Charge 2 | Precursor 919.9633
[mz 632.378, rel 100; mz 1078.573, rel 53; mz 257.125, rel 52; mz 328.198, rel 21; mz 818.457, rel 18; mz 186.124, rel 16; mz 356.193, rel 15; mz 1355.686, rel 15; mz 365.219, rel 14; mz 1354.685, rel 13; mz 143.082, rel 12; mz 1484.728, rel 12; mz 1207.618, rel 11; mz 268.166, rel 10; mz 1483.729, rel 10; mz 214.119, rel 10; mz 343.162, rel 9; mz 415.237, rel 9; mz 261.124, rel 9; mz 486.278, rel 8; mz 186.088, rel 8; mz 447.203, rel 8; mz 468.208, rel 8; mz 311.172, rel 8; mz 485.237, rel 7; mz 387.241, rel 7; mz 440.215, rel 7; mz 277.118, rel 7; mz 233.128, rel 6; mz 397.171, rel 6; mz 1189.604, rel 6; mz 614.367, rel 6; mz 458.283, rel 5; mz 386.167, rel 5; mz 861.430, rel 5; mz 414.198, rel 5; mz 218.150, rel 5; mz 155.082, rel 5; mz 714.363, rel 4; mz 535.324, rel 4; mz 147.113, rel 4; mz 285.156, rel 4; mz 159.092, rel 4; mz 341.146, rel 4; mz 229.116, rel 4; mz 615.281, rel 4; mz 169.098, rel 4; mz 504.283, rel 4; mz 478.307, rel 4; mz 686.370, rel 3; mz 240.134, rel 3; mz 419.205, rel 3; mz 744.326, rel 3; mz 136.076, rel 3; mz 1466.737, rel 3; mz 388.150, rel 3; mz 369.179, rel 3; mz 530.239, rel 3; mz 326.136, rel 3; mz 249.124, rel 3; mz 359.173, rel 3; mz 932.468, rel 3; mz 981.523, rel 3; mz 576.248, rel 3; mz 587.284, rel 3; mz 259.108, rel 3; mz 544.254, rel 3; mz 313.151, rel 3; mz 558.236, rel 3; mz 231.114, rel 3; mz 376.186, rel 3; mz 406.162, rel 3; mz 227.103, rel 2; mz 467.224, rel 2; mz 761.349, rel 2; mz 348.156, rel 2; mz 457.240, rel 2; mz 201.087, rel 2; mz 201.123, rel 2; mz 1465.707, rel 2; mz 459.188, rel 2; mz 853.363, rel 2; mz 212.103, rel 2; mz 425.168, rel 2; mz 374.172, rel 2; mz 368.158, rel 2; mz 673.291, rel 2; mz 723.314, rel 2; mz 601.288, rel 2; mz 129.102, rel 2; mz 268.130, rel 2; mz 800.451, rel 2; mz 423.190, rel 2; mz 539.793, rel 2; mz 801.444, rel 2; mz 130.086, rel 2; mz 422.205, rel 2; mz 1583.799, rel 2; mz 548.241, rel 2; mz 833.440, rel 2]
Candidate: AANVEFEPYWPGLFAK
ID confidence: near certain
Mods: none
Molecular formula: C90H123N19O23
Theoretical neutral mass: 1837.9039 Da
Explained intensity: 79%
Backbone bonds with an ion: 14 of 15
Precursor neutral mass: 1837.912 Da
Order not shown by the fragments: none
Interpreted peaks:
129.102	y1-H2O
130.086	y1-NH3
136.076	Y immonium
143.082	b2
147.113	y1
155.082	int. PG
159.092	W immonium
186.088	int. AN
186.124	int. NV-CO
201.123	y2-NH3
214.119	int. NV
218.150	y2
227.103	int. EP
233.128	int. PY-CO
249.124	int. EF-CO
257.125	b3
259.108	int. EF-H2O
261.124	int. PY
268.166	int. PGL
277.118	int. EF
285.156	int. ANV
328.198	a4
343.162	int. NVE
356.193	b4
365.219	y3
374.172	int. FEP
376.186	int. VEF
388.150	int. EFE-H2O
406.162	int. EFE
414.198	int. ANVE
415.237	int. PGLF
447.203	int. PYW
457.240	a5
467.224	b5-H2O
468.208	b5-NH3
478.307	y4
485.237	b5
535.324	y5
539.793	y9^2+
544.254	int. PYWP
576.248	int. EPYW
615.281	b6-NH3
632.378	y6
714.363	int. PYWPGL
744.326	b7-NH3
761.349	b7
818.457	y7
981.523	y8
1078.573	y9
1189.604	y10-H2O
1207.618	y10
1354.685	y11
1355.686	y11 isotope
1465.707	y12-H2O
1483.729	y12
1484.728	y12 isotope

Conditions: Digestion: trypsin. Peptide fragmentation: HCD.